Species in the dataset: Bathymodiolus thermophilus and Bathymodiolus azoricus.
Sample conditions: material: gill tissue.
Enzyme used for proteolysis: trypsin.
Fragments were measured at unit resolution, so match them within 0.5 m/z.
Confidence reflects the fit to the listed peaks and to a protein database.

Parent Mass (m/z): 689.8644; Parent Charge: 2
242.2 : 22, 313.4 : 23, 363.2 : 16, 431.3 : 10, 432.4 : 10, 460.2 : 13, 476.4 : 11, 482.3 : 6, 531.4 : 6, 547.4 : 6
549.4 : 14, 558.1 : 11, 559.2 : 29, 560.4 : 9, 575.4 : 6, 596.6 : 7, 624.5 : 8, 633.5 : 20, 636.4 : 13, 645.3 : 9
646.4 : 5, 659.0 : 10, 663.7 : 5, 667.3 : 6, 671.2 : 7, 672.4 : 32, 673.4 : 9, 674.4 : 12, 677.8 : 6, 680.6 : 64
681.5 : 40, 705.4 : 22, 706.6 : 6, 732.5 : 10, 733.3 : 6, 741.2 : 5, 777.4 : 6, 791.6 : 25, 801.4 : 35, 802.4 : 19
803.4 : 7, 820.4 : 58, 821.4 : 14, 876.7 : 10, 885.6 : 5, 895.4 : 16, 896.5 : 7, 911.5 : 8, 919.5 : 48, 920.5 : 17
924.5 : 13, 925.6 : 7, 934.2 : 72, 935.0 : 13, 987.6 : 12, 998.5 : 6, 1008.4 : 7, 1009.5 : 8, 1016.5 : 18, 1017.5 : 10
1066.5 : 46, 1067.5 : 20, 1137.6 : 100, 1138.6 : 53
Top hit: IQAFVDGTAISEK, 0.99
Modified residues: none | Error: +0.2 ppm | Backbone bonds with an ion: 9 of 12 | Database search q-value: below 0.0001 | Stretches of unproven order: G7-T8, S11-K13
Fragment annotation:
242.2 : 22 b2, 313.4 : 23 b3, 363.2 : 16 y3, 431.3 : 10 unknown, 432.4 : 10 unknown, 460.2 : 13 b4, 476.4 : 11 y4, 482.3 : 6 unknown, 531.4 : 6 a5, 547.4 : 6 y5
549.4 : 14 unknown, 558.1 : 11 unknown, 559.2 : 29 b5, 560.4 : 9 b5 iso1, 575.4 : 6 unknown, 596.6 : 7 unknown, 624.5 : 8 y12-H2O++, 633.5 : 20 y12++, 636.4 : 13 unknown, 645.3 : 9 unknown
646.4 : 5 unknown, 659.0 : 10 unknown, 663.7 : 5 unknown, 667.3 : 6 unknown, 671.2 : 7 unknown, 672.4 : 32 unknown, 673.4 : 9 unknown, 674.4 : 12 b6, 677.8 : 6 unknown, 680.6 : 64 parent-H2O++
681.5 : 40 unknown, 705.4 : 22 y7, 706.6 : 6 y7 iso1, 732.5 : 10 unknown, 733.3 : 6 unknown, 741.2 : 5 unknown, 777.4 : 6 unknown, 791.6 : 25 unknown, 801.4 : 35 unknown, 802.4 : 19 unknown
803.4 : 7 unknown, 820.4 : 58 y8, 821.4 : 14 y8 iso1, 876.7 : 10 unknown, 885.6 : 5 b9-H2O, 895.4 : 16 unknown, 896.5 : 7 unknown, 911.5 : 8 unknown, 919.5 : 48 y9, 920.5 : 17 y9 iso1
924.5 : 13 unknown, 925.6 : 7 unknown, 934.2 : 72 unknown, 935.0 : 13 unknown, 987.6 : 12 unknown, 998.5 : 6 b10-H2O, 1008.4 : 7 unknown, 1009.5 : 8 unknown, 1016.5 : 18 b10, 1017.5 : 10 b10 iso1
1066.5 : 46 y10, 1067.5 : 20 y10 iso1, 1137.6 : 100 y11, 1138.6 : 53 y11 iso1